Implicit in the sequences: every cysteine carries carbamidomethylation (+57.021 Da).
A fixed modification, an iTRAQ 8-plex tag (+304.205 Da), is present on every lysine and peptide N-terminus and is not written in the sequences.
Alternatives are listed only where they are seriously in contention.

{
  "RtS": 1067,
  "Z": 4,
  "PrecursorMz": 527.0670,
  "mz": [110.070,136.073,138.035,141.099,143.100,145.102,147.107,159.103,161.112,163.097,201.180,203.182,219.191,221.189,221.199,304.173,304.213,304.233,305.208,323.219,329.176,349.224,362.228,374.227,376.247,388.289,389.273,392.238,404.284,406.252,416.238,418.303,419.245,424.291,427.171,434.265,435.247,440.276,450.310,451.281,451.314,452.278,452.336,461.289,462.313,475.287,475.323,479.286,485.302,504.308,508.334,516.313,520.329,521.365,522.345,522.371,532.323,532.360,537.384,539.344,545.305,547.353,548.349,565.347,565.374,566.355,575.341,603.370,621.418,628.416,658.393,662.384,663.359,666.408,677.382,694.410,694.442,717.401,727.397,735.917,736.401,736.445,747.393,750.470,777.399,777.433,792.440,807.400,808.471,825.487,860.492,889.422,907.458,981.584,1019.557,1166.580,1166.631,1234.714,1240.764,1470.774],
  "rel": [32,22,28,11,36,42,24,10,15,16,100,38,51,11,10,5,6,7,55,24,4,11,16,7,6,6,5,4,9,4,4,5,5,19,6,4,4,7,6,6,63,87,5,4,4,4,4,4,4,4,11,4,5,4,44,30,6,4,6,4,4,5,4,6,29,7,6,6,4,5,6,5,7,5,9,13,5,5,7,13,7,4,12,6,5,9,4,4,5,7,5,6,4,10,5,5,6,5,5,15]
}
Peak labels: 424.29 (a(1)); 451.31 (y(1)); 452.28 (b(1)); 522.35 (y(2)); 547.35 (b(2)-H2O); 565.37 (b(2)); 662.38 (int NKD); 663.36 (int KDD); 666.41 (a(3)); 694.41 (b(3)); 727.40 (b(7)-NH3^2); 735.92 (b(7)^2); 750.47 (y(4)); 792.44 (b(8)^2); 1240.76 (b(5))
ID: FLENKDDIAK 99%
Elemental formula: C74[13C]21H157N22[15N]3O27
Monoisotopic mass: 2104.2296 Da
Precursor error: +4.4 ppm
Share of listed intensity explained: 25%
Backbone bonds with an ion: 8 of 9
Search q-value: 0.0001
Neutral mass: 2104.239 Da
Order not fixed by the main ion series: N4-K5

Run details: The analysed material came from Arachis hypogaea. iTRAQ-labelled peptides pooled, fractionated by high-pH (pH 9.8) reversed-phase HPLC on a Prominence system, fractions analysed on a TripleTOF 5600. Recorded for this sample: run type: fraction series; material: shell; extract: high-pH reversed-phase peptide fraction; itraq channels: mixed treatment conditions. Peptides were generated by digestion with trypsin. Mass spectrometer: TripleTOF 5600.